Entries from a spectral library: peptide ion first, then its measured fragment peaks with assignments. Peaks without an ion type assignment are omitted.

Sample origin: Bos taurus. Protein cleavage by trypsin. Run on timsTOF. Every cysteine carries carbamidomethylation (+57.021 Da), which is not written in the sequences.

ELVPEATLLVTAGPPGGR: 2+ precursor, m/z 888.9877
243.134 1036 [b2]
298.138 547 [int(PEA)]
397.210 342 [y9-H2O 2+]
399.186 854 [int(PEAT)]
466.235 509 [y5-NH3]
483.266 1398 [y5]
540.279 3735 [y6]
611.321 2896 [y7]
625.346 2477 [int(PEATLL)]
639.323 501 [b6]
709.387 432 [y15-H2O 2+]
712.367 7134 [y8]
811.435 3640 [y9]
825.465 393 [a8]
835.450 961 [b8-H2O]
853.453 1332 [b8]
924.516 2842 [y10]
966.542 1658 [b9]
1037.603 856 [y11]
1065.607 979 [b10]
1138.650 1481 [y12]
1209.693 1401 [y13]
1435.776 10000 [y15]
1534.847 1797 [y16]
Confidence: very high, 99%